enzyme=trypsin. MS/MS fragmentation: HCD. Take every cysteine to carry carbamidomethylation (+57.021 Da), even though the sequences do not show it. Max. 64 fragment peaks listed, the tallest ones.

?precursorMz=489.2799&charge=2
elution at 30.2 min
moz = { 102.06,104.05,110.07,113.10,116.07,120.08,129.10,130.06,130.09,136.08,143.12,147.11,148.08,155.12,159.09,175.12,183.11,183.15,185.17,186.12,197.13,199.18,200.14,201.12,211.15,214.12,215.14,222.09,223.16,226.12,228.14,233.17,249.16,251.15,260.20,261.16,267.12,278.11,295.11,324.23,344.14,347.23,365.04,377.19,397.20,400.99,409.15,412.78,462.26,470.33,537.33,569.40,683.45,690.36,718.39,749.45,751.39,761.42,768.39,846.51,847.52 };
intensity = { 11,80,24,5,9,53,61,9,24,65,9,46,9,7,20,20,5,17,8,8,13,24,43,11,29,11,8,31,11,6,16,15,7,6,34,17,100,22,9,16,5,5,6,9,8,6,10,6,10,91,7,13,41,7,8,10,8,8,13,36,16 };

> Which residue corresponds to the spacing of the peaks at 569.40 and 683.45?
Between the peaks lies a gap of 114.05, matching asparagine (N), for which the residue mass is 114.04.

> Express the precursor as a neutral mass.
976.545 Da, where the mass equals 2 times (m/z − 1.00728).

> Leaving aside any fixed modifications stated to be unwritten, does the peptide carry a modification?
No, nothing to report.

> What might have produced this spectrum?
{"MYNVPLIK": "99%"}

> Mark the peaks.
104.05 [immonium M], 129.10 [y(1)-H2O], 130.09 [y(1)-NH3], 136.08 [immonium Y], 147.11 [y(1)], 183.15 [internal-PL-CO], 186.12 [internal-NV-CO], 197.13 [internal-VP], 211.15 [internal-PL], 214.12 [internal-NV], 260.20 [y(2)], 267.12 [a(2)], 278.11 [internal-YN], 295.11 [b(2)], 324.23 [internal-PLI], 409.15 [b(3)], 470.33 [y(4)], 569.40 [y(5)], 683.45 [y(6)], 846.51 [y(7)]